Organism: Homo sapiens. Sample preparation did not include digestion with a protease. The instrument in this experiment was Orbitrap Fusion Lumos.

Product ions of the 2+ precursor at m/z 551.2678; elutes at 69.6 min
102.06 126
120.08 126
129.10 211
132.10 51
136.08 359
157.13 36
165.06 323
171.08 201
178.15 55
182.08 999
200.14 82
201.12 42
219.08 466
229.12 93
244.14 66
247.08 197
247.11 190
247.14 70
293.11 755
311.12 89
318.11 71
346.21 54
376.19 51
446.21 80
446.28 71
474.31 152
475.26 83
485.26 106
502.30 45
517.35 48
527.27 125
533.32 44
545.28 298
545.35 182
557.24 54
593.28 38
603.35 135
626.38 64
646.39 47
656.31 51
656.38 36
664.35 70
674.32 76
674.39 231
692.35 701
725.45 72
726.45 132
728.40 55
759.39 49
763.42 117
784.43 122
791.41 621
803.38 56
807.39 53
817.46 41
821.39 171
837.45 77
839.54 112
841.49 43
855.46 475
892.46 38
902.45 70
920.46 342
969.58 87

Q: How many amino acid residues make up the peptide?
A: Residue count: 9.

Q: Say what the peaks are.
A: 102.06: E immonium, 120.08: F immonium, 136.08: Y immonium, 182.08: y1, 200.14: AK internal, 201.12: VE-CO internal, 219.08: a2, 229.12: VE internal, 247.08: b2, 247.14: VF internal, 293.11: y2-H2O, 311.12: y2, 318.11: b3, 346.21: VFV internal, 376.19: FVE internal, 446.21: b4, 446.28: AKVF internal, 474.31: KVFV internal, 475.26: VFVE internal, 527.27: b5-H2O, 545.28: b5, 664.35: a6, 692.35: b6, 763.42: a7, 784.43: y6, 791.41: b7, 837.45: y7-H2O, 855.46: y7, 892.46: a8, 902.45: b8-H2O, 920.46: b8

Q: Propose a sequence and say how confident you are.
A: DMAKVFVEY
Reliability: 99%
Could also be: none

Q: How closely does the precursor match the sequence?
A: Since the calculated m/z is 551.2679, the error works out to -0.2 ppm.

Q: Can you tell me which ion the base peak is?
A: Peak m/z 182.08 -> y1: the last residue (Y), charge 1+.

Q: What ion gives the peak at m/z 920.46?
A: The peak at m/z 920.46 belongs to b8, i.e. the first 8 residues (DMAKVFVE), charge 1+.